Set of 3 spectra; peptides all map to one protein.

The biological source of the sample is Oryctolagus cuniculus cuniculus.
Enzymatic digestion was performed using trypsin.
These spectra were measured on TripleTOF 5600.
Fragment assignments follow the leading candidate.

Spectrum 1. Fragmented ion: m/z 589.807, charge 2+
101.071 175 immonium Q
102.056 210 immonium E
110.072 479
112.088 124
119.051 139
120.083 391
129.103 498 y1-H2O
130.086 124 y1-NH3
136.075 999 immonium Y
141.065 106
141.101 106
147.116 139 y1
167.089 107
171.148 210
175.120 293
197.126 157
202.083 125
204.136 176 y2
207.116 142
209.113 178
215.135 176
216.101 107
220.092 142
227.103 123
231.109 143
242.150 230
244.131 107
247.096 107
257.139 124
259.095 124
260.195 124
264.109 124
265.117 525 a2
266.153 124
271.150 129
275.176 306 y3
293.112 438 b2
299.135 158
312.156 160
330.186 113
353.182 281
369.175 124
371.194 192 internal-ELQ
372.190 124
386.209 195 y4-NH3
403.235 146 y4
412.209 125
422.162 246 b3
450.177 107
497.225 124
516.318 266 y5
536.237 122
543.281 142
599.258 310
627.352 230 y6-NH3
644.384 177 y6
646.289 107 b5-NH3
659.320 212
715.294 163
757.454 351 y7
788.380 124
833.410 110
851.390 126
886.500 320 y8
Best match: YEELQLQAGK
Match confidence: 99%

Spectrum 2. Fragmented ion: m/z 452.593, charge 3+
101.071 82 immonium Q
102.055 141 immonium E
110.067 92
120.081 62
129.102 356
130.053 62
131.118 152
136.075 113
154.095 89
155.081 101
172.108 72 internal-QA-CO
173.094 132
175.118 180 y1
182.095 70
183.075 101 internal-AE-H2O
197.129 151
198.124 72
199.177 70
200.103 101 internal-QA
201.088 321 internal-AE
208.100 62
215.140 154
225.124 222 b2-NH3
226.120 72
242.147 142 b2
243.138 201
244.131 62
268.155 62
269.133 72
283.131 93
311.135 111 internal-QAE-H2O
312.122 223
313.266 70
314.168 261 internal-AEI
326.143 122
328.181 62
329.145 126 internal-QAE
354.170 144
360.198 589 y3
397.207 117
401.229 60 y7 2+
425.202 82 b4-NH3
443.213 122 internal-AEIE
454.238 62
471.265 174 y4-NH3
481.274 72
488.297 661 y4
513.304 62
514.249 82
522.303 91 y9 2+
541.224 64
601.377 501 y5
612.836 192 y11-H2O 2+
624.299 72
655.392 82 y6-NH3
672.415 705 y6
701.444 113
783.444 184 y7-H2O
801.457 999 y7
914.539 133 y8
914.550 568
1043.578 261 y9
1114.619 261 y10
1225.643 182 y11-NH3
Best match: IQAEIEALKGQR
Match confidence: 99%

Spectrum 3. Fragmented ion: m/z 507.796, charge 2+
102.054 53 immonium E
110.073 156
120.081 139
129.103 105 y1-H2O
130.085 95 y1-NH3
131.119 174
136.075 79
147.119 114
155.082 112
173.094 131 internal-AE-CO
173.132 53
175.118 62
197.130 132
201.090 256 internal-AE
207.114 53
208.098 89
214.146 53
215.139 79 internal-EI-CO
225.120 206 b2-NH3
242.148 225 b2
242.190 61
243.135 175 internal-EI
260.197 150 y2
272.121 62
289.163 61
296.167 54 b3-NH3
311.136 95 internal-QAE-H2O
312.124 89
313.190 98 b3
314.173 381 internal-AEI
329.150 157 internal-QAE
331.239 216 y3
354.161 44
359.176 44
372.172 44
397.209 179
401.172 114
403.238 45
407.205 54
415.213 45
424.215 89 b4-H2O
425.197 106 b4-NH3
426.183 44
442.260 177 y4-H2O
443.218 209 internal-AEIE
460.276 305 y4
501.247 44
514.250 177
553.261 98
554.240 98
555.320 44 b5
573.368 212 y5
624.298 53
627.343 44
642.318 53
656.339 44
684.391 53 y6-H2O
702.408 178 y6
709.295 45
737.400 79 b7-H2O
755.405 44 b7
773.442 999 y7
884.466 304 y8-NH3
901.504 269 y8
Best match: IQAEIEALK
Match confidence: 99%

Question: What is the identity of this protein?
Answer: Keratin, type II cytoskeletal 8 (KRT8, G1SS18).

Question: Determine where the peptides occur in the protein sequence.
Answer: YEELQLQAGK (287-296), IQAEIEALK (318-326), IQAEIEALKGQR (318-329).

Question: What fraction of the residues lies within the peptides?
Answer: A total of 22 of 486 residues (5%).